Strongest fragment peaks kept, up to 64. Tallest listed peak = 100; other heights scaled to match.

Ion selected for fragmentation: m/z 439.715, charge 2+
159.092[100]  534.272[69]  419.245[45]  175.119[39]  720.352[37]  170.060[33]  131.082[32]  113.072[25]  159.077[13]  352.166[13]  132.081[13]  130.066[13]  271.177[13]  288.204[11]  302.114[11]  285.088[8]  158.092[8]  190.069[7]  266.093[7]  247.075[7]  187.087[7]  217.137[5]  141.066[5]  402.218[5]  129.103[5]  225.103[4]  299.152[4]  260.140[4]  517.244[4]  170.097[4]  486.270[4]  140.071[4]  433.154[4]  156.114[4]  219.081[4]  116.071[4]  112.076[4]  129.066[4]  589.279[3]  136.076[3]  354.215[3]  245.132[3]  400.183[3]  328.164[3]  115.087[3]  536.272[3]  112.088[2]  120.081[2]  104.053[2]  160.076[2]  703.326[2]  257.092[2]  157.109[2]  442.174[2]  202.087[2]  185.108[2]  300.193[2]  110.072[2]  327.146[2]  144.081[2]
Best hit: GTWDMIR
Conf.: 0.50
Close rivals: GTWDMLR, 0.50
Peak identities (first sequence): 175.119 = y1 | 288.204 = y2 | 419.245 = y3 | 534.272 = y4 | 720.352 = y5 | 159.077 = b2 | 157.109 = y1-H2O | 158.092 = y1-NH3 | 271.177 = y2-NH3 | 402.218 = y3-NH3 | 517.244 = y4-NH3 | 703.326 = y5-NH3 | 352.166 = y5-NH3++ | 141.066 = b2-H2O | 327.146 = b3-H2O | 442.174 = b4-H2O | 131.082 = a2 | 217.137 = int. MI-CO | 219.081 = int. DM-CO | 245.132 = int. MI | 247.075 = int. DM | 302.114 = int. WD | 433.154 = int. WDM | 104.053 = imm M | 112.088 = imm R-NH3 | 159.092 = imm W

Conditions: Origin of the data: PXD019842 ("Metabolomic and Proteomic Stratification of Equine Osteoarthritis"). The sample is from Equus caballus. Protease for the digest: trypsin. The data come from Q Exactive.